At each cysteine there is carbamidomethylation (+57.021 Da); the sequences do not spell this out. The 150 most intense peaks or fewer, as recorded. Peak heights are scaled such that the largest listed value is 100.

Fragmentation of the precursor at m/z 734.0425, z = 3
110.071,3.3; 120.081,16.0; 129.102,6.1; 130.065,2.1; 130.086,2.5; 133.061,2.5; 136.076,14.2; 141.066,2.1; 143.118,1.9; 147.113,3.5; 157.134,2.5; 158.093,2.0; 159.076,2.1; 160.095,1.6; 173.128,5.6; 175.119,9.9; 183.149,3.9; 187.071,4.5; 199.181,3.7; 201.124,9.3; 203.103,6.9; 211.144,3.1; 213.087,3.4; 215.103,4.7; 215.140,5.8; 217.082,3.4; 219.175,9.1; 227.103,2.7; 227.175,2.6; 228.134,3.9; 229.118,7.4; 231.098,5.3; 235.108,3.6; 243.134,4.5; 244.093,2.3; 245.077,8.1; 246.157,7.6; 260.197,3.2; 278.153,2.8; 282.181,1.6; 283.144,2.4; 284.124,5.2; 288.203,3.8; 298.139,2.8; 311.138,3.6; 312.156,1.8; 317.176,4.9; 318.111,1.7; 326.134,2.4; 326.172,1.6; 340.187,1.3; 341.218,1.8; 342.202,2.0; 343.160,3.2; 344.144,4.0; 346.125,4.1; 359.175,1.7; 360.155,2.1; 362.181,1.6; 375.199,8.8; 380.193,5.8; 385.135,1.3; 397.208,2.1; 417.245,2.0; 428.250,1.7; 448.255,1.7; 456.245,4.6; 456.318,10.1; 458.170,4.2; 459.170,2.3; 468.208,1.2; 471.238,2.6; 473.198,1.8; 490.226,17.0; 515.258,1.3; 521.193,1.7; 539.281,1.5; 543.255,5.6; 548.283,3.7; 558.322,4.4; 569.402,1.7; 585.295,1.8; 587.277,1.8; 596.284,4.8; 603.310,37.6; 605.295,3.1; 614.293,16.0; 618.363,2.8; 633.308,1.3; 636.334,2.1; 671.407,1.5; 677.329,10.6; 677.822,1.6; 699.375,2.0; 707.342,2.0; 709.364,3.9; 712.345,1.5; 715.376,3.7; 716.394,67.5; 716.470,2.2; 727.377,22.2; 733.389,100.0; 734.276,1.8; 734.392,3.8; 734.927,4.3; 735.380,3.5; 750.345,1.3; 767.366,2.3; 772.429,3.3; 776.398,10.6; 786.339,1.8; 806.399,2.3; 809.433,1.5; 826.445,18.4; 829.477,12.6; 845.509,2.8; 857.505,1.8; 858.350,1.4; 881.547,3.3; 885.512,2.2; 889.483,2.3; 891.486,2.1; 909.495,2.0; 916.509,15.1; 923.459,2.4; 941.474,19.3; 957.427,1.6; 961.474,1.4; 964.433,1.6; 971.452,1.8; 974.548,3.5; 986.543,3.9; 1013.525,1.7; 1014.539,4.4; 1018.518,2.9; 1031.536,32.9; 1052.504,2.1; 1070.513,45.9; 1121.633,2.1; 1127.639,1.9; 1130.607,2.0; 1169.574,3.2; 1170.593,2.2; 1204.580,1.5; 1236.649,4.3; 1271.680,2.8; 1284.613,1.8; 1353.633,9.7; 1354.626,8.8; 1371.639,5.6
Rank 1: ELHYAIVDEVDSILIDEAR
Est. probability: 0.99
Elemental formula: C97H154N24O34
Mass error: -0.1 ppm
Intensity explained: 54%
Neutral mass: 2199.106 Da
Stretches of unproven order: E1-L2
Explained peaks: H immonium (110.071) | Y immonium (136.076) | y1-NH3+ (158.093) | internal-SI-CO (173.128) | y1+ (175.119) | internal-IL-CO (199.181) | internal-SI (201.124) | internal-VD (215.103) | a2+ (215.140) | internal-DE-CO (217.082) | internal-IL (227.175) | internal-EV (229.118) | internal-YA (235.108) | b2+ (243.134) | internal-DE (245.077) | y2+ (246.157) | internal-VDE-H2O (326.134) | internal-LID (342.202) | internal-VDE (344.144) | b3-H2O+ (362.181) | y3+ (375.199) | b3+ (380.193) | internal-DEVD (459.170) | b8++ (471.238) | y4-NH3+ (473.198) | y4+ (490.226) | a4+ (515.258) | b4+ (543.255) | b10++ (585.295) | b5-H2O+ (596.284) | y5+ (603.310) | b5+ (614.293) | b6-H2O+ (709.364) | y6+ (716.394) | b6+ (727.377) | b7+ (826.445) | y7+ (829.477) | y8+ (916.509) | b8-H2O+ (923.459) | b8+ (941.474) | y9-H2O+ (1013.525) | y9+ (1031.536) | b9-H2O+ (1052.504) | b9+ (1070.513) | y10+ (1130.607) | b10+ (1169.574) | b11+ (1284.613) | b12-H2O+ (1353.633) | b12-H2O+ 13C (1354.626) | b12+ (1371.639)

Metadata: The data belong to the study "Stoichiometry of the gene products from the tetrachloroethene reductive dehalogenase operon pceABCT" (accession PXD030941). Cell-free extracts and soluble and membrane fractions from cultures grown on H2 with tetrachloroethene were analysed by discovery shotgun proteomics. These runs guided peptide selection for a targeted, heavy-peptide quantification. Proteolytic enzyme: trypsin. Instrument of acquisition: Orbitrap Exploris 480.